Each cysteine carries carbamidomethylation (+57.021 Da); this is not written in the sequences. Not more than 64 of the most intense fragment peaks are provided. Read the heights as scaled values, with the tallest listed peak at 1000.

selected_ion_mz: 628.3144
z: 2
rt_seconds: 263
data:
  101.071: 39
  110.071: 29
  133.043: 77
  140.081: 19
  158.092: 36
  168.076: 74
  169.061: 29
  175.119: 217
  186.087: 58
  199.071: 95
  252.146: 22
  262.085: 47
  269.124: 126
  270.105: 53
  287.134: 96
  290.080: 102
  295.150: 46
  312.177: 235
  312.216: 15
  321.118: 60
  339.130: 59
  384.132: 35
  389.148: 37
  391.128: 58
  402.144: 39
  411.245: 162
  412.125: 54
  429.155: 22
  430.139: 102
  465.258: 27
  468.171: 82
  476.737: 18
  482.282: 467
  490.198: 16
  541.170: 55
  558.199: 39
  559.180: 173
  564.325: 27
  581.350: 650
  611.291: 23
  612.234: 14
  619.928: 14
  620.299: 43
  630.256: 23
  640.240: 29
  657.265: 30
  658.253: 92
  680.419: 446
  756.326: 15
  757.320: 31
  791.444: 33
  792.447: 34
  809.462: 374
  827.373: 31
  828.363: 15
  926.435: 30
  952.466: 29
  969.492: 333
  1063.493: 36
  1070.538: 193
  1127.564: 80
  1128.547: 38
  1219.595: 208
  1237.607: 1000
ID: QGTCEVVAVHR 0.99
Mods: only the fixed ones; Theoretical neutral mass: 1254.6139 Da; Precursor error: +0.3 ppm; Share of listed intensity explained: 71%; Backbone bonds with an ion: 10 of 10; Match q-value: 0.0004; Neutral mass: 1254.614 Da
Annotated peaks: 101.071 = a1, 110.071 = imm(H), 133.043 = imm(C(cam)), 158.092 = a2, 168.076 = b2-H2O, 169.061 = b2-NH3, 175.119 = y1, 186.087 = b2, 262.085 = internal-TC, 269.124 = b3-H2O, 270.105 = b3-NH3, 287.134 = b3, 290.080 = internal-CE, 295.150 = y2-NH3, 312.177 = y2, 389.148 = internal-CEV, 391.128 = internal-TCE, 411.245 = y3, 429.155 = b4-H2O, 430.139 = b4-NH3, 465.258 = y4-NH3, 476.737 = y8-NH3 2+, 482.282 = y4, 490.198 = internal-TCEV, 558.199 = b5-H2O, 559.180 = b5-NH3, 564.325 = y5-NH3, 581.350 = y5, 657.265 = b6-H2O, 658.253 = b6-NH3, 680.419 = y6, 757.320 = b7-NH3, 791.444 = y7-H2O, 792.447 = y7-H2O isotope, 809.462 = y7, 827.373 = b8-H2O, 926.435 = b9-H2O, 952.466 = y8-NH3, 969.492 = y8, 1063.493 = b10-H2O, 1070.538 = y9, 1127.564 = y10

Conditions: Protease: trypsin. Instrument | Orbitrap Fusion Lumos.